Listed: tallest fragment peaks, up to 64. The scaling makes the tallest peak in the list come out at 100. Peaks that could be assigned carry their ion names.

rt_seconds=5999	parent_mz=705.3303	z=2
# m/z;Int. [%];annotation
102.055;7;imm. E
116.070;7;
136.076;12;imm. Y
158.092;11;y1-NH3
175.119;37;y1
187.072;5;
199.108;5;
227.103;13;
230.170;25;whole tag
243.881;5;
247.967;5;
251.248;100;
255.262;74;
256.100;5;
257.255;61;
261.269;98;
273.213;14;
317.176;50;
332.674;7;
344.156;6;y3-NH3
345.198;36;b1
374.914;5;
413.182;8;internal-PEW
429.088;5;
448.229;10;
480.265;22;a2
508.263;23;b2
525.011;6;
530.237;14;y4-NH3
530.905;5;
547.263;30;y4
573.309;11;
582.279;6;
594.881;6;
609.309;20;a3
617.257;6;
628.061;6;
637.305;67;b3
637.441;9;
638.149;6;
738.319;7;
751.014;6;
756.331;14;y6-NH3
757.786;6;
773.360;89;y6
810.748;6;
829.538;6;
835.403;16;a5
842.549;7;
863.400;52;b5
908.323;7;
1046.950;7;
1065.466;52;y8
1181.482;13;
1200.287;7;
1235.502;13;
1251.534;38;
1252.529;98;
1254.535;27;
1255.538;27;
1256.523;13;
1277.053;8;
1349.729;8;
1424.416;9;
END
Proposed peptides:
1. (tmt)-DYEPEWGER | very likely
Calculated mass: 1408.6462 Da | Precursor error: -0.1 ppm | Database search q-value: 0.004 | Protein match: Uncharacterized protein (MGAL_10B005902, A0A8B6GYD3) | Residues: 856-864 | Organism: Mytilus galloprovincialis

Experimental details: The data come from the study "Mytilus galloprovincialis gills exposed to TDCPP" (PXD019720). The material is from Mytilus galloprovincialis. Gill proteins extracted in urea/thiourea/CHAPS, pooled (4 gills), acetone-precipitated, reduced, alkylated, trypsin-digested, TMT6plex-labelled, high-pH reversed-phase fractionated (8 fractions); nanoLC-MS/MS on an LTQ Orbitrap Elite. The sample: run type: fraction series; material: gills; mixed conditions: control, solvent control (acetone) and TDCPP 10 µg/L at 7 and 28 days; extract: high pH reversed-phase peptide fraction; fraction: fraction 1. Enzyme: trypsin. Data acquired on LTQ Orbitrap Elite.